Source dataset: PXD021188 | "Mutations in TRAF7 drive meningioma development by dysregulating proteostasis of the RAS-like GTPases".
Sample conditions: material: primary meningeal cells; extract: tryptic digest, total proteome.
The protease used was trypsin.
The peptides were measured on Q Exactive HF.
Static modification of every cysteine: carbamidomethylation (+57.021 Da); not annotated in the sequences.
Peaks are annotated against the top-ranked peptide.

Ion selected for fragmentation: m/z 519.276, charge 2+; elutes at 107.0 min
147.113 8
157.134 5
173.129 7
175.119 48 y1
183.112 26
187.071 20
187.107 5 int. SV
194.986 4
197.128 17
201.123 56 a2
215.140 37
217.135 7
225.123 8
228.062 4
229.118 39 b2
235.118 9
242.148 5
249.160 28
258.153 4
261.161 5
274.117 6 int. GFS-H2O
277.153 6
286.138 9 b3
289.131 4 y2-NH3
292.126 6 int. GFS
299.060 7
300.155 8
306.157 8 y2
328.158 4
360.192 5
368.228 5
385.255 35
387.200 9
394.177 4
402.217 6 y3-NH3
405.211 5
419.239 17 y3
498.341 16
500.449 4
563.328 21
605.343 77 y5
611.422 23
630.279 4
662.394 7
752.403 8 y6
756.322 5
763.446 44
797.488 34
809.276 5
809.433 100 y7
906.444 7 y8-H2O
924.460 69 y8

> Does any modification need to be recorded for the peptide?
No, there is none to report.

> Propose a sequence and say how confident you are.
{"LDGFSVLMR": "99%"}

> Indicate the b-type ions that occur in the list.
b2 and b3.